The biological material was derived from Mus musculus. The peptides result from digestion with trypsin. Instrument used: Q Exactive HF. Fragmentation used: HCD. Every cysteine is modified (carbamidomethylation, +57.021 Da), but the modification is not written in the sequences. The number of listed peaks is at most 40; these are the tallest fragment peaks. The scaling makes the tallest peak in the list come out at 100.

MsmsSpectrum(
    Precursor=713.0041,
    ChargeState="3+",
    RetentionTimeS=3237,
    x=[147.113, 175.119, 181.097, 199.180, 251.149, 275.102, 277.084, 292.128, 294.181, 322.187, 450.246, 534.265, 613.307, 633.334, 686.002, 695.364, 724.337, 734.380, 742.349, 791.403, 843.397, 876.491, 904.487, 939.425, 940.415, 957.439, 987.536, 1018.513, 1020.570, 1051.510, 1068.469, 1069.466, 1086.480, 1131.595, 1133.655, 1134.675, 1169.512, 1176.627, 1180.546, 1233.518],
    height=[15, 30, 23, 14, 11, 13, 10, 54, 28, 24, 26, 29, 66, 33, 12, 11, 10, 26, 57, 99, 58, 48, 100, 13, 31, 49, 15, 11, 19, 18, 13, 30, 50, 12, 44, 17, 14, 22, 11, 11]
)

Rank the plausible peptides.
TRFEVTGLM(ox)ENTEYQFR
Posterior probability: 0.99

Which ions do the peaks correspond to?
y1 at 175.12, y2 at 322.19, y3 at 450.25, y4 at 613.31, y5 at 742.35, y6 at 843.40, y7 at 957.44, y8 at 1086.48, y9 at 1233.52, b4 at 534.27, b5 at 633.33, b6 at 734.38, b7 at 791.40, b8 at 904.49, b9 at 1051.51, y5-H2O at 724.34, y7-H2O at 939.43, y8-H2O at 1068.47, y9-CH4SO at 1169.51, a8 at 876.49, internal-M(ox)E at 277.08, internal-YQ at 292.13

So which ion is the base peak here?
The identity of the m/z 904.487 peak is b8: the first 8 residues (TRFEVTGL), charge 1+.

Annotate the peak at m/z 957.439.
It is y7 at m/z 957.439: the last 7 residues (NTEYQFR), charge 1+.

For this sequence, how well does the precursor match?
The mass error is -1.9 ppm, as the calculated m/z is 713.0055.